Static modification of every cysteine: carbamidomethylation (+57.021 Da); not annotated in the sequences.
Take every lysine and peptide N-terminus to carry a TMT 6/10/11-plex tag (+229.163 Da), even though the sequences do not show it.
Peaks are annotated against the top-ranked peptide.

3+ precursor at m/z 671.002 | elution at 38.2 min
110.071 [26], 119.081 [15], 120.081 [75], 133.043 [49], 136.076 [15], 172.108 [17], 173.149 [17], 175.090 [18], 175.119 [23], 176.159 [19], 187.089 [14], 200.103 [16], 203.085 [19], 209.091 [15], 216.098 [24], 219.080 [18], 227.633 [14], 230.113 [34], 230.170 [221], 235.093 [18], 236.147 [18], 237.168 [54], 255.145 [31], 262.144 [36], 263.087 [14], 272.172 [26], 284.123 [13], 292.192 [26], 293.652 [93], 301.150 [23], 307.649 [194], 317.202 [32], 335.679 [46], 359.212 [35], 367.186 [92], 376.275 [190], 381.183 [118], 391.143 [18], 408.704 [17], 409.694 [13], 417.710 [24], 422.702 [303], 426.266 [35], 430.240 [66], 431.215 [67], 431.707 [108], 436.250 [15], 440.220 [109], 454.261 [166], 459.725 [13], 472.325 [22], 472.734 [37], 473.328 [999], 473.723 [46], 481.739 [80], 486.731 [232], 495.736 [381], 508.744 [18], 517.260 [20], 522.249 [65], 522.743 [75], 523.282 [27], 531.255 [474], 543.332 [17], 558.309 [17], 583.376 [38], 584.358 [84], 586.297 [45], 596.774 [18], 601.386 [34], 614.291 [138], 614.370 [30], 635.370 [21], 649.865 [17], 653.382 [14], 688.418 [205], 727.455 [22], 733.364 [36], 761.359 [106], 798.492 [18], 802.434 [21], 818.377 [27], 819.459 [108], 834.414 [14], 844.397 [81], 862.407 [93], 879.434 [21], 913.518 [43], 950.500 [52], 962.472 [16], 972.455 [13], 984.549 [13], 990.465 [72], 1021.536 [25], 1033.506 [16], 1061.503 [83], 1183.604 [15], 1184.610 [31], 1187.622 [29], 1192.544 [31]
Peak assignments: 376.275 is y1 | 473.328 is y2 | 237.168 is y2++ | 601.386 is y3 | 688.418 is y4 | 819.459 is y5 | 950.500 is y6 | 1021.536 is y7 | 317.202 is b1 | 454.261 is b2 | 227.633 is b2++ | 614.291 is b3 | 307.649 is b3++ | 761.359 is b4 | 381.183 is b4++ | 862.407 is b5 | 431.707 is b5++ | 990.465 is b6 | 495.736 is b6++ | 1061.503 is b7 | 531.255 is b7++ | 1192.544 is b8 | 596.774 is b8++ | 583.376 is y3-H2O | 584.358 is y3-NH3 | 802.434 is y5-NH3 | 436.250 is b2-H2O | 844.397 is b5-H2O | 422.702 is b5-H2O++ | 972.455 is b6-H2O | 486.731 is b6-H2O++ | 522.249 is b7-H2O++ | 522.743 is b7-NH3++ | 426.266 is a2 | 586.297 is a3 | 733.364 is a4 | 834.414 is a5 | 962.472 is a6 | 1033.506 is a7 | 172.108 is int QA-CO | 175.090 is int AM-CO | 200.103 is int QA | 203.085 is int AM | 216.098 is int SQ | 219.080 is int MS | 230.113 is int TQ | 235.093 is int MM-CO | 263.087 is int MM | 301.150 is int TQA | 110.071 is imm H | 120.081 is imm F | 133.043 is imm C(cam) | 230.170 is intact tag
Putative peptide: SHCFTQAMMSQPK
Confidence: 99%
Runners-up: nothing close
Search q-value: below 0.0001
Protein match: Phosphatidylethanolamine N-methyltransferase (Pemt, Q61907)
Location: 68-80
Species: Mus musculus

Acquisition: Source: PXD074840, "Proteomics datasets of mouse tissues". The material is from Mus musculus. Recorded for this sample: strain: C57BL/6N; sex: male and female mixed in TMT set. Proteins were cut into peptides with trypsin. Fragmentation: HCD; instrument: Orbitrap Exploris 240.